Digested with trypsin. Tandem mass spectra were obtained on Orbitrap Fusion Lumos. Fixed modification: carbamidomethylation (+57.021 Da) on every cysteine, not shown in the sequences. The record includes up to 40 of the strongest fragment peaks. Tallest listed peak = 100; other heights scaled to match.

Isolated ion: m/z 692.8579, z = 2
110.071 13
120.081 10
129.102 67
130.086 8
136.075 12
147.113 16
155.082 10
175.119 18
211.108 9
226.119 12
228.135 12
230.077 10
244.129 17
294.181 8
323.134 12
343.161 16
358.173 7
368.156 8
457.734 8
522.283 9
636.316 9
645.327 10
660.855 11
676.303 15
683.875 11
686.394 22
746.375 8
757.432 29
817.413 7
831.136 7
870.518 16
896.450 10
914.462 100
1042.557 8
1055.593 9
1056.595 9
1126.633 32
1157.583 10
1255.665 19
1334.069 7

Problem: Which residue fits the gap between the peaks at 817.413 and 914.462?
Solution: A residue mass of 97.053, that of proline (P), matches the observed gap of 97.049.

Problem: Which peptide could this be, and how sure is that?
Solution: INDKPATSYTFK
Confidence in the match: firm, 99%

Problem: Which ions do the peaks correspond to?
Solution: 120.08 Imm-F | 129.10 y1-H2O | 130.09 y1-NH3 | 136.08 Imm-Y | 147.11 y1 | 211.11 b2-NH3 | 228.14 b2 | 230.08 internal-ND | 244.13 internal-DK | 294.18 y2 | 343.16 b3 | 358.17 internal-NDK | 457.73 y8++ | 636.32 y11++ | 645.33 y5 | 746.38 y6 | 817.41 y7 | 896.45 y8-H2O | 914.46 y8 | 1042.56 y9 | 1157.58 y10

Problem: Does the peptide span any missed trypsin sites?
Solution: No.

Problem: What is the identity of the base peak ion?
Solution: The ion observed at m/z 914.462 is y8. It represents the last 8 residues (PATSYTFK), charge 1+.

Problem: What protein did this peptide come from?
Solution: Signal peptidase I (CTI18_03305, A0A0S3UKA9), residues 439 to 450; it is shared, with other genes numbering 8.